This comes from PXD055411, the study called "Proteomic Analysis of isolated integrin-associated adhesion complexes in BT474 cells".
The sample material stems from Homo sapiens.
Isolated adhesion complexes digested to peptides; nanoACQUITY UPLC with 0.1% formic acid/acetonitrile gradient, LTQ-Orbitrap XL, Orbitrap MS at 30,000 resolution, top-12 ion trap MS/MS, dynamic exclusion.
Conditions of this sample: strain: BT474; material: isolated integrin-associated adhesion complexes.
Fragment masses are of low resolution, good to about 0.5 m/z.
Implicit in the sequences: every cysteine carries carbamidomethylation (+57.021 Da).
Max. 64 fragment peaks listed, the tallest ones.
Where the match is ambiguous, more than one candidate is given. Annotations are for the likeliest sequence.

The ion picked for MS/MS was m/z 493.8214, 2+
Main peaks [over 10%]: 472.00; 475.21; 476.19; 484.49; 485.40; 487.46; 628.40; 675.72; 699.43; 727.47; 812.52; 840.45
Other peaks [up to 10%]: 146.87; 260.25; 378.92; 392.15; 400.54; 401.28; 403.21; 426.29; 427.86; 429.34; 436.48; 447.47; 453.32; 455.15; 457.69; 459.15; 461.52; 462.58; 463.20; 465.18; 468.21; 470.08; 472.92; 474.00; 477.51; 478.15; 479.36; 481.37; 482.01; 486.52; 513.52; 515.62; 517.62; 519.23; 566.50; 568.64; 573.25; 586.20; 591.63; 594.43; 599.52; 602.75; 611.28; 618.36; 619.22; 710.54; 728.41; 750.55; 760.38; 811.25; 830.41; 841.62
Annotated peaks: 260.25 y2+, 618.36 y6+, 628.40 b6+, 727.47 b7+, 840.45 b8+, 453.32 b4-NH3+, 611.28 b6-NH3+, 710.54 b7-NH3+, 699.43 y7-H2O+ or a7+, 812.52 y8-H2O+ or a8+, 484.49 parent-H2O++, 728.41 b7+ iso1, 841.62 b8+ iso1
Suggested sequence: RLVTTGVLK [more likely than not, 70%]